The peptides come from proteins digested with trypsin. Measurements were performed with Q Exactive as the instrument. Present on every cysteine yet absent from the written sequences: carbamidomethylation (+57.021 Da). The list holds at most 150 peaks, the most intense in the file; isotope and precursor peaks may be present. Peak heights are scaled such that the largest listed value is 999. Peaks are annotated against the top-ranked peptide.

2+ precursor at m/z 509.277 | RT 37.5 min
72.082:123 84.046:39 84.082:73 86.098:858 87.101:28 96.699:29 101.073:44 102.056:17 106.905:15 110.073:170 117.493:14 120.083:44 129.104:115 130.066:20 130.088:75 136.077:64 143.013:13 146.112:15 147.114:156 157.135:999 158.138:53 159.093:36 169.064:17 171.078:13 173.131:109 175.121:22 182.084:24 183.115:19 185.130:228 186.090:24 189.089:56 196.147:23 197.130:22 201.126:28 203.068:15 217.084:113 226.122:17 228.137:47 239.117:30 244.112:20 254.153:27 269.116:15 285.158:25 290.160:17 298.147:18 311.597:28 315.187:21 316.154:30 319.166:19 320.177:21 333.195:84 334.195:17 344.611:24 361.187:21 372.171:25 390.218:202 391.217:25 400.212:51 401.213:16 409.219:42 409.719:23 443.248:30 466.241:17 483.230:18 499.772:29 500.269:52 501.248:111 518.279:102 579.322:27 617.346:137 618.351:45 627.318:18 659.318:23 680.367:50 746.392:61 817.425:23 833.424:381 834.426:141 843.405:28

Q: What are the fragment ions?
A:
- y1, 147.11
- y2, 333.20
- y3, 390.22
- y4, 518.28
- y5, 617.35
- y6, 746.39
- y7, 833.42
- b2, 185.13
- y1-H2O, 129.10
- y1-NH3, 130.09
- y2-H2O, 315.19
- y4-H2O, 500.27
- y4-NH3, 501.25
- b3-H2O, 254.15
- a2, 157.14
- QG internal, 186.09
- SE-CO internal, 189.09
- SE internal, 217.08
- VQ internal, 228.14
- GW internal, 244.11
- VQG internal, 285.16
- SEV internal, 316.15
- QGW internal, 372.17
- immonium V, 72.08
- immonium E-H2O, 84.05
- immonium K-NH3, 84.08
- immonium L/I, 86.10
- immonium Q, 101.07
- immonium E, 102.06
- immonium W, 159.09
- immonium L/I+i, 87.10
- a2+i, 158.14
- y2+i, 334.20
- y5+i, 618.35
- y7+i, 834.43

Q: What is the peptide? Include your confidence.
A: ALSEVQGWK (99%)
Likely co-fragmented peptide: SLHTLFGDK, 2+, precursor 509.28. Ions: b2 201.13, y3 319.17, y5 579.32, y6 680.37, y7 817.43